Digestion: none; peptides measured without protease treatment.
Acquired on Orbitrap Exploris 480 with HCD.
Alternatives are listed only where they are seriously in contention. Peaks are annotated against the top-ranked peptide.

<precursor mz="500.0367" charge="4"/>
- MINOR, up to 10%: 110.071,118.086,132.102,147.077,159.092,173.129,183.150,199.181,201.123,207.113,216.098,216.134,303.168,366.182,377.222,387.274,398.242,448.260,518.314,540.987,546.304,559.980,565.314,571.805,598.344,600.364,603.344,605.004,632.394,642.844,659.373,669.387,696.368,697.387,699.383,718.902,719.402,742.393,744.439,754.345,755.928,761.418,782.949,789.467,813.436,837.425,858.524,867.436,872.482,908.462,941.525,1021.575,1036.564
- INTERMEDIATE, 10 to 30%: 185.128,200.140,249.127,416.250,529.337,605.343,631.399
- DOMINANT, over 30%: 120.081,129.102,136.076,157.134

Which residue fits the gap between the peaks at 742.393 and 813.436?
The separation is 71.043, consistent with alanine (A) at residue mass 71.037.

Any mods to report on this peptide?
No.

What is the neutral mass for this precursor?
With 1.00728 as the proton mass, (m/z − 1.00728) × 4 = 1996.118 Da.

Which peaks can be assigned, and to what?
157.134,a2
120.081,F immonium
185.128,b2
249.127,y2
605.343,y16 3+ M+1
416.250,internal LSSK
377.222,y3
605.004,y16 3+
118.086,y1
699.383,y12 2+
742.393,y6
755.928,y13 2+
813.436,y7
600.364,b6
366.182,internal AFF
941.525,y8
303.168,internal SSK
642.844,y11 2+
448.260,y4

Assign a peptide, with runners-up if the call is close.
ALSSKLISQQKAFFAKMV
Reliability: 0.99

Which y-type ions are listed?
y1, y2, y3, y4, y6, y7, y8, y11, y12, y13 and y16.

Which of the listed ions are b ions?
b2 and b6.